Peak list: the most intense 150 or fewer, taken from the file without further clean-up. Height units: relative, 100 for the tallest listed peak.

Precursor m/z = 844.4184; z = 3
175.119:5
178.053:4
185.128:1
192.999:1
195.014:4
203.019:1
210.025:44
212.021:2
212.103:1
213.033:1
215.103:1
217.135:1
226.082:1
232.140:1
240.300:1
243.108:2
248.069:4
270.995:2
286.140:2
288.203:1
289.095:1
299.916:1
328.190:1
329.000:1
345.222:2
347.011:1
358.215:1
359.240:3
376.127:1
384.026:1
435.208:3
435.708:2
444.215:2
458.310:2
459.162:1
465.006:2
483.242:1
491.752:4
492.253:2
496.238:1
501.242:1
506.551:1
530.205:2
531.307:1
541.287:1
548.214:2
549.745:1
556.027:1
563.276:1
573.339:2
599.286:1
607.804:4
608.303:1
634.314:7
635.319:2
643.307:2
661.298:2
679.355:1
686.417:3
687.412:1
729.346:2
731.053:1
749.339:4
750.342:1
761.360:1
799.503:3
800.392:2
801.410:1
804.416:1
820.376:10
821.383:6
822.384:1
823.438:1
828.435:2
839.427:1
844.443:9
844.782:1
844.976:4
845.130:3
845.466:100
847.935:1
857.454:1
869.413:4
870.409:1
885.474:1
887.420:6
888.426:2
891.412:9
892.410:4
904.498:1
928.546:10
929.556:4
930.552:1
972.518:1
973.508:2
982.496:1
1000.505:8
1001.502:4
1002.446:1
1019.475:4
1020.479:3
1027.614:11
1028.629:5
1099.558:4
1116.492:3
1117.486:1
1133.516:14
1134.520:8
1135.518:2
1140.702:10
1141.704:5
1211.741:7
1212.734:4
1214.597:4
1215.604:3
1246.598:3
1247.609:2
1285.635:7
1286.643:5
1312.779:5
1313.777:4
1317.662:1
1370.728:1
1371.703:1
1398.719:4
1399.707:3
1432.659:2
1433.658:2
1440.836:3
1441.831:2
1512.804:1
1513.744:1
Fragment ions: y1 (175.119) | int AI (185.128) | int VD (215.103) | int NQ (243.108) | int VDA (286.140) | y2 (288.203) | y3 (345.222) | b8-H2O++ (435.208) | b8-H2O++ iso1 (435.708) | b8++ (444.215) | b9-H2O++ (491.752) | b9-H2O++ iso1 (492.253) | y4 (531.307) | b10-H2O++ (541.287) | b11-NH3++ (599.286) | b11++ (607.804) | b11++ iso1 (608.303) | y5 (634.314) | y5 iso1 (635.319) | b6 (729.346) | y6 (749.339) | y6 iso1 (750.342) | b7 (800.392) | y7 (820.376) | y7 iso1 (821.383) | y7 iso2 (822.384) | b8-H2O (869.413) | b8-H2O iso1 (870.409) | b8 (887.420) | b8 iso1 (888.426) | y8 (891.412) | y8 iso1 (892.410) | b9-H2O (982.496) | b9 (1000.505) | b9 iso1 (1001.502) | y9-NH3 (1002.446) | y9 (1019.475) | y9 iso1 (1020.479) | y10-NH3 (1116.492) | y10-NH3 iso1 (1117.486) | y10 (1133.516) | y10 iso1 (1134.520) | y10 iso2 (1135.518) | b11 (1214.597) | b11 iso1 (1215.604) | y11 (1246.598) | y11 iso1 (1247.609) | b12 (1285.635) | b12 iso1 (1286.643) | a13 (1370.728) | b13 (1398.719) | y13 (1432.659) | y13 iso1 (1433.658)
Call: ERESLNASIVDAINQAADCWGIR (confident, 99%)
Elemental formula: C106H171N33O37S
Monoisotopic mass: 2530.2234 Da
Cleavages seen: 17 of 22
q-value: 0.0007
From protein: Stomatin-like protein 2, mitochondrial (STOML2, Q9UJZ1)
Organism: Homo sapiens
Residues whose order the peaks leave open: E1-N6

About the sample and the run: Species listed for the study: Homo sapiens and Mus musculus. The protease used was trypsin. Mass spectrometer used: Q Exactive.